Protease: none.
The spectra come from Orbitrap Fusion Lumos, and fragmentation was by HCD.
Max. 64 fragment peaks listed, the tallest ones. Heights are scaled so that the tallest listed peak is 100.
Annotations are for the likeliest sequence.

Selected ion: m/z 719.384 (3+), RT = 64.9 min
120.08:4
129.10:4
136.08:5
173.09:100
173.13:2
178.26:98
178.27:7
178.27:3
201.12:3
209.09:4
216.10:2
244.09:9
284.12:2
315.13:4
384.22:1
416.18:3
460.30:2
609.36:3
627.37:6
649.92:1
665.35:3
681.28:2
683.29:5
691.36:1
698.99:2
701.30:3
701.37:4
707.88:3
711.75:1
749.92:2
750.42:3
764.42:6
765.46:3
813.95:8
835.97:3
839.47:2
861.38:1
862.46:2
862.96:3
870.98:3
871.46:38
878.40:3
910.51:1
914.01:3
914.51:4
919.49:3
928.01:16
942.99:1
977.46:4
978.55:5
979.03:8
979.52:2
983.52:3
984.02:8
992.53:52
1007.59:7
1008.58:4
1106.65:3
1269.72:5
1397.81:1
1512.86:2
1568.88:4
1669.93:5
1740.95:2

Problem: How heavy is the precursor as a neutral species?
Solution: 2155.130 Da, found by subtracting 1.00728 from the m/z and multiplying the difference by 3.

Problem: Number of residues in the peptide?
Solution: The peptide has 20 residues.

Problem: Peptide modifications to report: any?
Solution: No, none.

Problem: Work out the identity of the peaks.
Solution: 136.08: Y immonium, 173.09: y(2), 216.10: a(2), 244.09: b(2), 284.12: y(3)-H2O, 315.13: b(3), 416.18: b(4), 707.88: b(13)++, 764.42: b(14)++, 813.95: b(15)++, 861.38: b(8)-NH3, 862.46: b(16)-H2O++, 862.96: b(16)-NH3++, 870.98: y(16)++, 871.46: b(16)++, 878.40: b(8), 919.49: b(17)-NH3++, 928.01: b(17)++, 977.46: b(9), 983.52: b(18)-H2O++, 984.02: b(18)-NH3++, 992.53: b(18)++, 1740.95: y(16)

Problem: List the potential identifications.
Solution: NEATGNKYVPRAILVDLEPG (confident, 99%)

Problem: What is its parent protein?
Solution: Tubulin beta-2B chain (TUBB2B, Q9BVA1), residues 52 to 71.

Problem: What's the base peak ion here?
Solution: What appears at m/z 173.09 is y(2), namely the last 2 residues (PG), charge 1+.

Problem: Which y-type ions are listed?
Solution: y2 and y16.

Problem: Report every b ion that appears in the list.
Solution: b2, b3, b4, b8, b9, b13, b14, b15, b16, b17 and b18.